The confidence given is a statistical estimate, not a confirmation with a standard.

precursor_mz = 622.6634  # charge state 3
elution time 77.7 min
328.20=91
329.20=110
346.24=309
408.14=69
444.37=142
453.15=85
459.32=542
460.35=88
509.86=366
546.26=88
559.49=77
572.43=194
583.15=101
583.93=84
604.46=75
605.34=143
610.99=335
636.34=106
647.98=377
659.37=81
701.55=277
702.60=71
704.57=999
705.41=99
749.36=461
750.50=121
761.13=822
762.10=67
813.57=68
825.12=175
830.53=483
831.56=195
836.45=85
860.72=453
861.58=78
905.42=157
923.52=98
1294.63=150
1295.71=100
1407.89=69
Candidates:
#1 IM[+15.9949]FPMISSLEELLQAK - likely
#2 IMFPM[+15.9949]ISSLEELLQAK - long shot
Measured neutral mass: 1864.968 Da
Ion assignments, assuming the first: 328.20 -> y3-H2O | 329.20 -> y3-NH3 | 346.24 -> y3 | 408.14 -> b3 | 459.32 -> y4 | 460.35 -> y4 13C | 509.86 -> b9-H2O^2 | 559.49 -> y10^2 | 572.43 -> y5 | 583.15 -> b10^2 | 636.34 -> b5 | 647.98 -> b11^2 | 701.55 -> y6 | 702.60 -> y6 13C | 704.57 -> b12^2 | 749.36 -> b6 | 750.50 -> b6 13C | 761.13 -> b13^2 | 813.57 -> y7-NH3 | 825.12 -> b14^2 | 830.53 -> y7 | 831.56 -> y7 13C | 836.45 -> b7 | 860.72 -> b15^2 | 905.42 -> b8-H2O | 923.52 -> b8 | 1294.63 -> b11 | 1295.71 -> b11 13C | 1407.89 -> b12

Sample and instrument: The biological source of the sample is Clostridioides difficile 630. The study establishes 15N metabolic labeling for relative protein quantification in Clostridioides difficile 630Δerm. Cytosolic proteomes of cells grown in complex medium (BHI) and two minimal media (CDMM, CDCM), harvested in late exponential and early stationary phase in biological triplicates, were spiked with a 15N-labelled heavy standard and compared with label-free quantification (NSAF, LFQ). Experimental condition: strain: 630Δerm; material: cells; extract: cytosolic protein fraction; medium: brain heart infusion (BHI) complex medium; time: late exponential phase; internal standard: 15N-labelled cells grown on 15N-CDCM. The proteins had been digested by trypsin. The peptide ions were fragmented by CID; the mass spectrometer was LTQ Orbitrap Velos. MS2 resolution: low (0.5 m/z tolerance).